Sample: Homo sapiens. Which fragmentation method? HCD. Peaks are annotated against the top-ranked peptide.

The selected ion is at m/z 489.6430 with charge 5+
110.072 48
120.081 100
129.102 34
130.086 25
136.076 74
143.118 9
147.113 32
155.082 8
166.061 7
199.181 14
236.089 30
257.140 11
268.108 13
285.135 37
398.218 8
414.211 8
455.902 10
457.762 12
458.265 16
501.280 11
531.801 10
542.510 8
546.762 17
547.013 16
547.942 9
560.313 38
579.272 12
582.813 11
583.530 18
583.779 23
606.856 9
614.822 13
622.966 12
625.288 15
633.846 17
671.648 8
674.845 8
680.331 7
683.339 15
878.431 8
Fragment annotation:
147.113 y1
614.822 y10++
683.339 y11++
455.902 y11+++
878.431 y15++
398.218 b3
129.102 y1-H2O
130.086 y1-NH3
674.845 y11-NH3++
257.140 internal FH-CO
285.135 internal FH
110.072 H immonium
120.081 F immonium
136.076 Y immonium
Proposed sequence: LFHYQDGAFHTEYNRAVTFK 0.90
Mods: none
Calculated mass: 2443.1709 Da
Species: Homo sapiens
Precursor neutral mass: 2443.179 Da